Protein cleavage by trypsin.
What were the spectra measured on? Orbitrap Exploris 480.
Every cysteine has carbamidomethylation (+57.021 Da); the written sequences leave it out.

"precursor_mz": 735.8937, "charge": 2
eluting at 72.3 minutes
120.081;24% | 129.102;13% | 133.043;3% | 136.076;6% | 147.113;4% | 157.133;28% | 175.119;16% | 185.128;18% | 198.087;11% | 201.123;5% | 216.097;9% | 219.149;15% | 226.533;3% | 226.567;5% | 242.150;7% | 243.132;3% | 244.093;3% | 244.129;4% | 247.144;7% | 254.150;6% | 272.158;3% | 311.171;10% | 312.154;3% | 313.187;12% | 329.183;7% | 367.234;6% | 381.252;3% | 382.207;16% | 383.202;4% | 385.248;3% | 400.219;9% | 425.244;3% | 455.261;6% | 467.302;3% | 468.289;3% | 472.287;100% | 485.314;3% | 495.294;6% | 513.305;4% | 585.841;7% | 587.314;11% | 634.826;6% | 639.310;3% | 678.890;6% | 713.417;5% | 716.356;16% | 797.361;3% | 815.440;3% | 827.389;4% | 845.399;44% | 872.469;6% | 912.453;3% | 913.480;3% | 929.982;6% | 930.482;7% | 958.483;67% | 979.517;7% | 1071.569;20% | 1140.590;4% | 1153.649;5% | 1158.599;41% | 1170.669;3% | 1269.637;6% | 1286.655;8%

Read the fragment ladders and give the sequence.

Precursor m/z 735.8937 at 2+ works out to 1469.773 Da neutral mass.

From a start of water plus a proton (19.018), the y ions read from the C-terminal end:
y1 175.119: +156.101 = R
y? 472.287: +297.168 = an unassigned stretch
y? 587.314: +115.027 = D
y? 716.356: +129.042 = E
y? 845.399: +129.043 = E
y? 958.483: +113.084 = L/I
y? 1071.569: +113.086 = L/I
y? 1158.599: +87.030 = S
y? 1286.655: +128.056 = Q
Going from the last y ion to the whole peptide (MH+): 184.13 = possibly A + L/I

b ions, from the N-terminus, starting at a proton (1.007):
b2 185.128: +184.121 = possibly A + L/I
b3 313.187: +128.059 = Q
b4 400.219: +87.032 = S
b5 513.305: +113.086 = L/I

Reading, N- to C-terminus: [184.121 Da]QSLLEED[297.168 Da]R (unresolved stretches are given as masses). Read L as L or I.

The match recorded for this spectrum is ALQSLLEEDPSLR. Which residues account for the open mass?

AL accounts for the 184.121 gap (calc. 184.121).
PSL accounts for the 297.168 gap (calc. 297.169).
Total: 1469.773 Da calculated, 1469.773 Da from the precursor.

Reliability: 0.99
Peak identities:
y1: 175.12
y4: 472.29
y5: 587.31
y6: 716.36
y7: 845.40
y8: 958.48
y9: 1071.57
y10: 1158.60
y11: 1286.66
b2: 185.13
b3: 313.19
b4: 400.22
b5: 513.31
y4-NH3: 455.26
y7-H2O: 827.39
y10-H2O: 1140.59
y11-NH3: 1269.64
y11-H2O^2+: 634.83
b4-H2O: 382.21
b5-H2O: 495.29
a2: 157.13
internal QS-H2O: 198.09
internal SL: 201.12
internal QS: 216.10
internal LQ: 242.15
internal LE: 243.13
internal LQS-H2O: 311.17
internal LQS: 329.18